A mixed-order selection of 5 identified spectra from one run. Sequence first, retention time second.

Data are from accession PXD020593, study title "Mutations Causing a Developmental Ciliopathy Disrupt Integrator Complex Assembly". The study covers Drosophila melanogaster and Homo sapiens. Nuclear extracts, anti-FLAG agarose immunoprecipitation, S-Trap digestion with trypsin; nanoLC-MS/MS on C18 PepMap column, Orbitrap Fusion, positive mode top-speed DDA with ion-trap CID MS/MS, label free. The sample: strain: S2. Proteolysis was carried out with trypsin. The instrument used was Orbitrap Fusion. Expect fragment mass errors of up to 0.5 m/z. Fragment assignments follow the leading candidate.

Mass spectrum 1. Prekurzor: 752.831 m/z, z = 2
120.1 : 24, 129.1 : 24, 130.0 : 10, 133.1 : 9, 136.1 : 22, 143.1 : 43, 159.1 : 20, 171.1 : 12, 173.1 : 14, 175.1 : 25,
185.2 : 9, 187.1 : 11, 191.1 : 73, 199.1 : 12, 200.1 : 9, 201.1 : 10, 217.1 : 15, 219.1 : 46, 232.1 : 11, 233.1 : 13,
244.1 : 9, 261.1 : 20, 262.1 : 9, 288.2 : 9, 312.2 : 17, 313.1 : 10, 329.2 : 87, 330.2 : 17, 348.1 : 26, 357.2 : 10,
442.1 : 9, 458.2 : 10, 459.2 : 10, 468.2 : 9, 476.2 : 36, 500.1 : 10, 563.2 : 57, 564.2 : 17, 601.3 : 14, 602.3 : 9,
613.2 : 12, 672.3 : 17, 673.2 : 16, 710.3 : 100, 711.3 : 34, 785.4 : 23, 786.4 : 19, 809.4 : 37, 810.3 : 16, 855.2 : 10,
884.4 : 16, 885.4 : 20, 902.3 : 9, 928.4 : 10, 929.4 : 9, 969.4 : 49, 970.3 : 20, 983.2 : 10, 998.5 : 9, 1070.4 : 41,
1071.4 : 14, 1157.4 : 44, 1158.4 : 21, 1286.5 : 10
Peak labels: {"immonium F": 120.1, "y1": 175.1, "a2": 191.1, "b2": 219.1, "y2": 232.1, "y3": 329.2, "b3": 348.1, "y4-H2O": 458.2, "y4": 476.2, "y5": 563.2, "y5 M+1": 564.2, "y6": 710.3, "y6 M+1": 711.3, "y7": 809.4, "y7 M+1": 810.3, "y8": 969.4, "y8 M+1": 970.3, "y9": 1070.4, "y9 M+1": 1071.4, "y10": 1157.4, "y10 M+1": 1158.4, "y11": 1286.5}
Peptide: SMESTC[+57.0215]VFSFPGR
Confidence in the match: 0.99
Eluted at 25.0 min

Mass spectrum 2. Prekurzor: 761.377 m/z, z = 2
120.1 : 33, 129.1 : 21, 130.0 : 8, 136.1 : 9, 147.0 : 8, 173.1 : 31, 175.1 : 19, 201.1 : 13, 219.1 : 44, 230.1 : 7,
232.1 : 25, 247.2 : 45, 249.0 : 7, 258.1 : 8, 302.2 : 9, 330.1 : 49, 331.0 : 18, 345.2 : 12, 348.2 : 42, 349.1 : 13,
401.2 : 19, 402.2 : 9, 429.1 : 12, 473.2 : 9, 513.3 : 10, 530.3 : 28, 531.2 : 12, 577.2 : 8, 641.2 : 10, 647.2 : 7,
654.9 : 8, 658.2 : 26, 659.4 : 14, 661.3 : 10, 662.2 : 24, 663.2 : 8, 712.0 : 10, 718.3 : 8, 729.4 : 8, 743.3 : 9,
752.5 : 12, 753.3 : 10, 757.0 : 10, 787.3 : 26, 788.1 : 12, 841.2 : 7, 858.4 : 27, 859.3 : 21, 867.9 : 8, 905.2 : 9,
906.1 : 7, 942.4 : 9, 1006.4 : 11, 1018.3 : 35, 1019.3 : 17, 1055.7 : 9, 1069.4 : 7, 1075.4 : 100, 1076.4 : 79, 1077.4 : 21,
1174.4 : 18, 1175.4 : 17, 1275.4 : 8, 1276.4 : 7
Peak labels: {"immonium F": 120.1, "y1": 175.1, "a2": 219.1, "b2-NH3": 230.1, "y2": 232.1, "b2": 247.2, "b3-H2O": 330.1, "y3": 345.2, "b3": 348.2, "b4-H2O": 429.1, "y4": 473.2, "y5": 530.3, "y5 M+1": 531.2, "y6-NH3": 641.2, "b6-NH3": 647.2, "y6": 658.2, "y6 M+1": 659.4, "y13^2+": 712.0, "p-H2O^2+": 752.5, "y7": 787.3, "y7 M+1": 788.1, "y8-NH3": 841.2, "y8": 858.4, "y9": 1018.3, "y9 M+1": 1019.3, "y10": 1075.4, "y10 M+1": 1076.4, "y11": 1174.4, "y11 M+1": 1175.4, "y12": 1275.4, "y12 M+1": 1276.4}
Peptide: VFTVGC[+57.0215]AEQGQLGR
Confidence in the match: 0.99
Eluted at 19.6 min

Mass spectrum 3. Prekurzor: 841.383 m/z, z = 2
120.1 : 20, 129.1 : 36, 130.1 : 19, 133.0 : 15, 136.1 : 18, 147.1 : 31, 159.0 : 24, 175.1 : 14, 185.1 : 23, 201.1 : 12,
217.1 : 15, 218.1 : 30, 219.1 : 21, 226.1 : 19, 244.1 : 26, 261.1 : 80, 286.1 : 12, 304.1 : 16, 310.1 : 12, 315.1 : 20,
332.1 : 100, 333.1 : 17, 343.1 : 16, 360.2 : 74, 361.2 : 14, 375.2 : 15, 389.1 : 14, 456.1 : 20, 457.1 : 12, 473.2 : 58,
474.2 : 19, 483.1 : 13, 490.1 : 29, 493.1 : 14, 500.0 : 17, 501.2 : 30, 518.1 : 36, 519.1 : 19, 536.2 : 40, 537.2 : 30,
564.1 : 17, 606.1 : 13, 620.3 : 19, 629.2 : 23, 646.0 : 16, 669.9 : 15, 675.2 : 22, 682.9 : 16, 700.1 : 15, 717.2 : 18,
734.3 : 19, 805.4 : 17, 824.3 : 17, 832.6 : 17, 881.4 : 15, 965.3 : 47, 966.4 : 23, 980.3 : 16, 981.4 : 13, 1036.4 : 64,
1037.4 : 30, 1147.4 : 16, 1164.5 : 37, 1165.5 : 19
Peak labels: {"immonium F": 120.1, "y1-H2O": 129.1, "a1": 133.0, "y1": 147.1, "immonium W": 159.0, "b2": 218.1, "y2-NH3": 244.1, "y2": 261.1, "a3": 304.1, "b3-NH3": 315.1, "b3": 332.1, "y3": 360.2, "y3 M+1": 361.2, "y4": 473.2, "y4 M+1": 474.2, "a4": 490.1, "b4-H2O": 500.0, "b4-NH3": 501.2, "b4": 518.1, "y5": 620.3, "b5-NH3": 629.2, "b6-NH3": 700.1, "b6": 717.2, "y6": 734.3, "y7": 805.4, "p-H2O^2+": 832.6, "y8": 965.3, "y8 M+1": 966.4, "y9": 1036.4, "y9 M+1": 1037.4, "y10": 1164.5, "y10 M+1": 1165.5}
Peptide: C[+57.0215]GNWQAC[+57.0215]ANFIVNK
Confidence in the match: 0.99
Eluted at 23.0 min

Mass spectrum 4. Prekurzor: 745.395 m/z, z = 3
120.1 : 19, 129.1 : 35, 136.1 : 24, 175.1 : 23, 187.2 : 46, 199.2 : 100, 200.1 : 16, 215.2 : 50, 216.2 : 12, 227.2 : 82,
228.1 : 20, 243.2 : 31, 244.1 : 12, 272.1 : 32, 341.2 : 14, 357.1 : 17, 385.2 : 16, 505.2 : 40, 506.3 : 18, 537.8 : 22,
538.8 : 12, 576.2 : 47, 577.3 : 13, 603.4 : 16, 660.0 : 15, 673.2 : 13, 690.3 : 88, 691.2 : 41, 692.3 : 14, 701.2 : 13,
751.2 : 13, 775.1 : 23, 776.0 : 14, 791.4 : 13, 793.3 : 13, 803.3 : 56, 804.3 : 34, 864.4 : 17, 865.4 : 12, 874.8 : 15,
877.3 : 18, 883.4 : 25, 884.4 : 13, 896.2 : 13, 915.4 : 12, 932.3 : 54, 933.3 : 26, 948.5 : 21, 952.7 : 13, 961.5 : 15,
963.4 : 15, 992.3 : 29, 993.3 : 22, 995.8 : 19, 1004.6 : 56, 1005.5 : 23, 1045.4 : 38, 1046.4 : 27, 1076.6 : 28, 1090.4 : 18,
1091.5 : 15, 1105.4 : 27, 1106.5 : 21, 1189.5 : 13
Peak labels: {"immonium Y": 136.1, "y1": 175.1, "a2": 199.2, "b2": 227.2, "y4": 505.2, "y4 M+1": 506.3, "y5": 576.2, "y5 M+1": 577.3, "y6-NH3 or y12^2+": 673.2, "y6": 690.3, "y6 M+1": 691.2, "y7": 803.3, "y7 M+1": 804.3, "y8-NH3": 915.4, "y8": 932.3, "y8 M+1": 933.3, "y18^2+": 1004.6, "y9": 1045.4, "y9 M+1": 1046.4, "b11": 1189.5}
Peptide: ILLGDSYKEAVLELNASNER
Confidence in the match: 0.99
Eluted at 27.0 min

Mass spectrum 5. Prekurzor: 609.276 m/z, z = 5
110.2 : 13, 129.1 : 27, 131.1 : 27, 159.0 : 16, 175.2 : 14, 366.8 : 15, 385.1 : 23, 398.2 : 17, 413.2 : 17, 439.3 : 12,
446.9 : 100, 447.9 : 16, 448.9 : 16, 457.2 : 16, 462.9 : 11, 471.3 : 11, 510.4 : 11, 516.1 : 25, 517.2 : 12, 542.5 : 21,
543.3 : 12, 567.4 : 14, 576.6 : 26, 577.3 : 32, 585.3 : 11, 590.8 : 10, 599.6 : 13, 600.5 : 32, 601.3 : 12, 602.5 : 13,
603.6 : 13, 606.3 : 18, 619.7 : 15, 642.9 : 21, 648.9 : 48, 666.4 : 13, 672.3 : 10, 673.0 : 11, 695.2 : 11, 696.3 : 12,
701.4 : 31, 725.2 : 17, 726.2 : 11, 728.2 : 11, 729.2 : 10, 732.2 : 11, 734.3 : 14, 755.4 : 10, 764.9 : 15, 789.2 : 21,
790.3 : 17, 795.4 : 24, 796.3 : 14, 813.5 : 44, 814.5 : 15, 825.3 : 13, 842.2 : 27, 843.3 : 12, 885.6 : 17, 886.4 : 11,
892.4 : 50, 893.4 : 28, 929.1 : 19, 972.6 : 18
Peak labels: {"y1": 175.2, "b3": 385.1, "y7^2+": 446.9, "b8^2+": 471.3, "b4": 516.1, "b4 M+1": 517.2, "y4": 585.3, "y17^3+": 648.9, "y19^3+": 701.4, "b6": 728.2, "y12^2+": 764.9, "y6": 795.4, "y6 M+1": 796.3, "y13^2+": 813.5, "b7": 842.2, "b7 M+1": 843.3, "y15^2+": 885.6, "y7": 892.4, "y7 M+1": 893.4, "y16^2+": 929.1, "y17^2+": 972.6}
Peptide: SC[+57.0215]HMPDNVSASSGSPHQAYHPPLC[+57.0215]HLR
Confidence in the match: 0.99
Eluted at 14.5 min